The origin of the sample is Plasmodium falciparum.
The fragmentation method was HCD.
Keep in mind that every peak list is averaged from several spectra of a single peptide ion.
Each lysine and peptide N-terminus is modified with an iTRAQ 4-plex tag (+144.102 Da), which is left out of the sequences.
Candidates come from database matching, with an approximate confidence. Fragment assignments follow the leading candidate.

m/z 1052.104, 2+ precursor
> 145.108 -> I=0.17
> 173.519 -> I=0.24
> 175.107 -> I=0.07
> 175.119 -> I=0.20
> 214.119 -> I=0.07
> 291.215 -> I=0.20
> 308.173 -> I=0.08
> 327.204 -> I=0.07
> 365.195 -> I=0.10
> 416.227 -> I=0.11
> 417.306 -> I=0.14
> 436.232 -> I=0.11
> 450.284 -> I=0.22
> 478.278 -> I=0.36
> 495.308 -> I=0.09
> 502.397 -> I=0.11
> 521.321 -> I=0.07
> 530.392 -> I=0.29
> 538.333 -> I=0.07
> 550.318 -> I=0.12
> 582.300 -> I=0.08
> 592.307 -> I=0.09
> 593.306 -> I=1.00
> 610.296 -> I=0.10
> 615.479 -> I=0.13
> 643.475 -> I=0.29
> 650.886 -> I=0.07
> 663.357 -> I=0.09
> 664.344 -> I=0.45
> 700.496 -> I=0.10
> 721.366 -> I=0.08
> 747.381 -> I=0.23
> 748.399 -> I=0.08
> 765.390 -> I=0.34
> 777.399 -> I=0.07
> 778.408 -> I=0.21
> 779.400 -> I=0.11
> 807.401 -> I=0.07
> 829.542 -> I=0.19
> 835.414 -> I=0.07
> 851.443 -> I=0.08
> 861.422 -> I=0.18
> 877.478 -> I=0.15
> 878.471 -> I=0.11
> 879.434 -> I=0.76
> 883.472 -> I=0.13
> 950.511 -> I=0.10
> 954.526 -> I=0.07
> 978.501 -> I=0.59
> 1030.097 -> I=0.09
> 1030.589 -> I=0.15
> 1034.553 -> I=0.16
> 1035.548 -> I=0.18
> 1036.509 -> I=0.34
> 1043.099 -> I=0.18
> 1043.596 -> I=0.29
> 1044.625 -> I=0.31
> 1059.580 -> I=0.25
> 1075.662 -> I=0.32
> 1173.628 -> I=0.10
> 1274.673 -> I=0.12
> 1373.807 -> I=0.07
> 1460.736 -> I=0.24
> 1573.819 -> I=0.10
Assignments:
| m/z | ion |
|---|---|
| 175.119 | y1 +R |
| 748.399 | y7 |
| 1059.580 | y10 +PLT |
| 1173.628 | y11 +N |
| 1274.673 | y12 +T |
| 1460.736 | y14 +GE |
| 1573.819 | y15 +I |
| 417.306 | b1 +K |
| 530.392 | b2 +L |
| 643.475 | b3 +I |
| 700.496 | b4 +G |
| 829.542 | b5 +E |
| 1044.625 | b7 +TN |
| 778.408 | y15-H2O^2 |
| 502.397 | a2 |
| 615.479 | a3 |
| 1043.099 | precursor-H2O^2 |
| 1043.596 | precursor-NH3^2 |
| 145.108 | whole tag |
Leading candidate: KLIGETNPLTSNTGTIR
Confidence in the match: almost certain
Chemical formula: C85[13C]6H159N25[15N]2O29; Monoisotopic mass: 2102.1939 Da; Intensity explained: 30%; Bonds covered: 9 of 16; Order not shown by the fragments: P8-T10, S11-I16